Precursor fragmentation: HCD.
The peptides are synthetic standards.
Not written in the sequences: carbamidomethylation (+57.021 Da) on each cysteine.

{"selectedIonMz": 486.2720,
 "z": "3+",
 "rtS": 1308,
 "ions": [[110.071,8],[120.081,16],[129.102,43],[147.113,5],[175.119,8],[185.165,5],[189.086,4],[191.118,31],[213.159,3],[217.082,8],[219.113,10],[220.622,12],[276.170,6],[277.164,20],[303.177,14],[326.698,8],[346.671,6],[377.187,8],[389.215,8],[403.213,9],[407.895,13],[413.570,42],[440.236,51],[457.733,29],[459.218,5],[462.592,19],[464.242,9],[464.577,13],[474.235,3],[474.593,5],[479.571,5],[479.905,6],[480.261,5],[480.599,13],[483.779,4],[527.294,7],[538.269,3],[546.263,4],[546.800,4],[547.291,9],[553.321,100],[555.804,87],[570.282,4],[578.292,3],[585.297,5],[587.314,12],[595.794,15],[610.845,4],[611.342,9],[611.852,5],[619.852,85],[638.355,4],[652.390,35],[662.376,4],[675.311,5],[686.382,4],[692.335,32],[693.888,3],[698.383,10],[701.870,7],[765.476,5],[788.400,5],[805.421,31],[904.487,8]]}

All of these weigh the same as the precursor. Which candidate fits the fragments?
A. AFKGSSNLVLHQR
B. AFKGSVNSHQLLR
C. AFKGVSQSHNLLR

A.

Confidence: high
Peak annotations: 553.32 (y4); 555.80 (y10++); 619.85 (y11++); 440.24 (y3); 413.57 (y11+++); 652.39 (y5); 692.34 (b7); 191.12 (a2); 805.42 (b8); 277.16 (y4++); 462.59 (y12+++); 120.08 (immonium F); 303.18 (y2); 480.60 (precursor-NH3+++); 220.62 (y3++); 219.11 (b2); 547.29 (y10-NH3++); 611.34 (y11-NH3++); 403.21 (b8++); 904.49 (b9); 326.70 (y5++); 175.12 (y1); 110.07 (immonium H); 527.29 (y9++); 346.67 (b7++); 276.17 (internal FK); 185.17 (internal LV-CO); 675.31 (b7-NH3); 765.48 (y6); 788.40 (b8-NH3); 610.85 (y11-H2O++); 483.78 (y8++); 546.80 (y10-H2O++); 578.29 (b6); 474.24 (b5-NH3); 213.16 (internal LV)